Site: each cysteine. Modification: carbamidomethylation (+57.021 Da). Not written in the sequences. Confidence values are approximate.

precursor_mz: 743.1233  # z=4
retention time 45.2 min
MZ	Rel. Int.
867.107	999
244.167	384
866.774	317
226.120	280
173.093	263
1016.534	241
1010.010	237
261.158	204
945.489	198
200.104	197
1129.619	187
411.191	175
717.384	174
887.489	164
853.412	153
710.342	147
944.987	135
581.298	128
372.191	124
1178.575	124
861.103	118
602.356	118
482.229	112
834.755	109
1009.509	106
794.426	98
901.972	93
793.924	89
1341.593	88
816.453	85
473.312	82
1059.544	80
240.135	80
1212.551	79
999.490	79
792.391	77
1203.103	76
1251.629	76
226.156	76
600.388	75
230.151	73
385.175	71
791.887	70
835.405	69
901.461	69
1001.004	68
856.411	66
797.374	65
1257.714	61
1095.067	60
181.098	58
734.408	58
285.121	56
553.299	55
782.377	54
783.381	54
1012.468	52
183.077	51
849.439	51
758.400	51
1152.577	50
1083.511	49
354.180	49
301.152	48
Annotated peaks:
244.17 → y2 +PK
473.31 → y4 +TK
602.36 → y5 +E
717.38 → y6 +D
816.45 → y7 +V
887.49 → y8 +A
1016.53 → y9 +E
1129.62 → y10 +I
1257.71 → y11 +K
758.40 → y13++ +EE
793.92 → y14++ +A
944.99 → y17++ +SSQ
1009.51 → y18++ +E
866.77 → y24+++
173.09 → b2 +AT
372.19 → b4 +AQ
782.38 → b8
853.41 → b9 +A
226.16 → y2-H2O
849.44 → y15-NH3++
226.12 → b3-H2O
354.18 → b4-H2O
835.41 → b9-H2O
200.10 → internal AQ
230.15 → internal TK
301.15 → internal TAQ
385.18 → internal PTDA
411.19 → internal PPTD
482.23 → internal PPTDA
581.30 → internal PPTDAV
783.38 → b8 isotope
794.43 → y14++ isotope
945.49 → y17++ isotope
1010.01 → y18++ isotope
ID: ATAQPPTDAVESSQAEEKIEAVDETKPK
Estimated confidence: firm, 99%
Chemical formula: C125H205N33O50
Error: +4.3 ppm
Bond coverage: 17 of 27
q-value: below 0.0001
Precursor neutral mass: 2968.464 Da
Order not fixed by the main ion series: A1-T2, A3-Q4, P5-D8, S12-Q14, T25-K26, P27-K28

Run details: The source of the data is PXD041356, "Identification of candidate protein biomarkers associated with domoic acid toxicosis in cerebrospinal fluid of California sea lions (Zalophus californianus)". Species sampled: Zalophus californianus. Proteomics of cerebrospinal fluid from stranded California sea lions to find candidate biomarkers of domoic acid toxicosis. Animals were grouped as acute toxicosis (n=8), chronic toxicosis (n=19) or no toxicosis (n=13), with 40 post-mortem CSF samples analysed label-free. The sample: material: cerebrospinal fluid; setting: stranded animals in rehabilitation, collected post-mortem. The protease used was trypsin. The measurements were made on Orbitrap Fusion Lumos.